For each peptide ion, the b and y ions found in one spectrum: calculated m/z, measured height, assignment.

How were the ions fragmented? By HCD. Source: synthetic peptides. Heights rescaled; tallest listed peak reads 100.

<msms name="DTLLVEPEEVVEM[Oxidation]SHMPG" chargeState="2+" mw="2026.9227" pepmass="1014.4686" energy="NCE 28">
<peak_mz>173.0921 217.0819 330.1660 441.1915 443.2500 542.3184 566.2441 671.3610 675.2589 679.2917 743.8130 804.3015 849.8893 903.3699 1002.4383 1026.4990 1125.5674 1131.4810 1357.5763 1486.6189 1585.6873</peak_mz>
<abundance>9 11 74 4 100 47 2 23 8 20 5 16 3 14 6 3 3 6 62 16 4</abundance>
<annotation>"y2" "b2" "b3" "y4" "b4" "b5" "y10²⁺" "b6" "y6" "y12²⁺" "y13²⁺" "y7" "y15²⁺" "y8" "y9" "b9" "b10" "y10" "y12" "y13" "y14"</annotation>
</msms>

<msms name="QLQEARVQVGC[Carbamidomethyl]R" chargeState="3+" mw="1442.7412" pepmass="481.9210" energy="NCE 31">
<peak_mz>175.1190 242.1499 392.1711 437.7374 473.2560 491.2395 537.7773 601.8066 619.2980 658.3486 718.3665</peak_mz>
<abundance>15 4 12 10 58 10 54 100 6 19 8</abundance>
<annotation>"y1" "b2" "y3" "y7²⁺" "y8²⁺" "y4" "y9²⁺" "y10²⁺" "y5" "y11²⁺" "y6"</annotation>
</msms>

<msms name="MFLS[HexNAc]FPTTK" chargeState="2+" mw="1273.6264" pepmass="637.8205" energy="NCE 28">
<peak_mz>147.1128 248.1605 279.1162 349.2082 392.2002 446.2609 593.3293 883.4407 996.5248</peak_mz>
<abundance>2 5 30 1 8 100 21 4 5</abundance>
<annotation>"y1" "y2" "b2" "y3" "b3" "y4" "y5" "y6" "y7"</annotation>
</msms>

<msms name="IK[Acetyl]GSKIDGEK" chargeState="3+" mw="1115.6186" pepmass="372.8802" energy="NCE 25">
<peak_mz>147.1128 281.1476 284.1969 333.1768 335.2183 341.2183 345.1951 388.7111 392.7318 417.2218 428.2504 448.2038 485.7638 502.2746 556.3453 561.2878 689.3828 776.4149 833.4363</peak_mz>
<abundance>11 2 13 16 1 2 4 4 3 58 4 21 2 100 5 12 3 2 3</abundance>
<annotation>"y1" "y5²⁺" "b2" "y3" "b6²⁺" "b3" "y6²⁺" "y7²⁺" "b7²⁺" "y8²⁺" "b4" "y4" "b9²⁺" "y9²⁺" "b5" "y5" "y6" "y7" "y8"</annotation>
</msms>

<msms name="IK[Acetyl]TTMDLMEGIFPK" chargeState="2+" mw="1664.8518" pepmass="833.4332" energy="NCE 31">
<peak_mz>147.1128 244.1656 284.1969 385.2445 391.2340 486.2922 504.3181 561.3395 690.3821 732.3597 821.4226 934.5067 1049.5336 1162.5482 1180.5741 1281.6217 1382.6694 1552.7750</peak_mz>
<abundance>11 59 96 25 48 1 4 25 19 5 22 22 35 4 27 47 100 4</abundance>
<annotation>"y1" "y2" "b2" "b3" "y3" "b4" "y4" "y5" "y6" "b6" "y7" "y8" "y9" "b10" "y10" "y11" "y12" "y13"</annotation>
</msms>

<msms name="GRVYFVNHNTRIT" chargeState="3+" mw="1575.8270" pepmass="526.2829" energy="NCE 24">
<peak_mz>120.0655 214.1299 233.1496 312.1686 313.1983 361.7029 371.2037 389.2507 418.7243 428.2252 476.2616 477.7594 487.2538 490.2984 544.2752 551.2936 594.7991 604.3413 623.3300 632.8253 672.8496 682.3595 722.3984 729.3917 741.4002 836.4413 855.4431</peak_mz>
<abundance>10 3 3 7 2 7 86 3 5 57 9 10 88 45 59 7 3 100 45 7 5 10 33 5 29 53 21</abundance>
<annotation>"y1" "b2" "y2" "b5²⁺" "b3" "b6²⁺" "y6²⁺" "y3" "b7²⁺" "y7²⁺" "b4" "y8²⁺" "b8²⁺" "y4" "b9²⁺" "y9²⁺" "b10²⁺" "y5" "b5" "y10²⁺" "b11²⁺" "y11²⁺" "b6" "b12²⁺" "y6" "b7" "y7"</annotation>
</msms>